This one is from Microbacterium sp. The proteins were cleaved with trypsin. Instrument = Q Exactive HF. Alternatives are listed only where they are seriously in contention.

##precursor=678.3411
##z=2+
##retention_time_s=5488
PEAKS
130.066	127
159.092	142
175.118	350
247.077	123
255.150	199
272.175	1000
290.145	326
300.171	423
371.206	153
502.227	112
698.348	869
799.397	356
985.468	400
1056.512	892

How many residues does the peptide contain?
Length: 11 residues.

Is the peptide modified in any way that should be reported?
No modification to report.

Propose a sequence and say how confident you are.
WIAWTPVPDDR [0.99]

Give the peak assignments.
159.092: immonium W
175.118: y1
272.175: a2
290.145: y2
300.171: b2
371.206: b3
502.227: y4
698.348: y6
799.397: y7
985.468: y8
1056.512: y9

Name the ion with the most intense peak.
You are looking at a2 at m/z 272.175, which corresponds to the first 2 residues (WI), charge 1+, minus CO.

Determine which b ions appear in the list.
b2 and b3.